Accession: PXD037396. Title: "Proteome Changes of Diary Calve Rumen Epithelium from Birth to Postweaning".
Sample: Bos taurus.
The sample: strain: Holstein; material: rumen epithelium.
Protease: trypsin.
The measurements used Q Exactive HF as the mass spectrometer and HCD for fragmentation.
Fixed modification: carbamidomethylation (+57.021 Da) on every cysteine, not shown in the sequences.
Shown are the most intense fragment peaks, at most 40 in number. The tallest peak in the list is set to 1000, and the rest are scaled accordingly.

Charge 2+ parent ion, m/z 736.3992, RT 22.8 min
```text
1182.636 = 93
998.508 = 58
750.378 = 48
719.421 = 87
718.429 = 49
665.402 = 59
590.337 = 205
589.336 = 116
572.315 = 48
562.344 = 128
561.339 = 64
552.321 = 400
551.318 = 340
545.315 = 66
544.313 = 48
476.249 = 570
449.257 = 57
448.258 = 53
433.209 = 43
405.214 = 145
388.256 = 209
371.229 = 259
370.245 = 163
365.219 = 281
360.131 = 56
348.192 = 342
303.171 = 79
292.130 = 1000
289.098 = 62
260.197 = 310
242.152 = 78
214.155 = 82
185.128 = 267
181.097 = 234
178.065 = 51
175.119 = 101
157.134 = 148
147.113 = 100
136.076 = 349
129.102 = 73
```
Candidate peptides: {"SVQEVAEVEAVRR": "60%"}
Fragment annotation: 175.119 -> y1; 365.219 -> y6^2+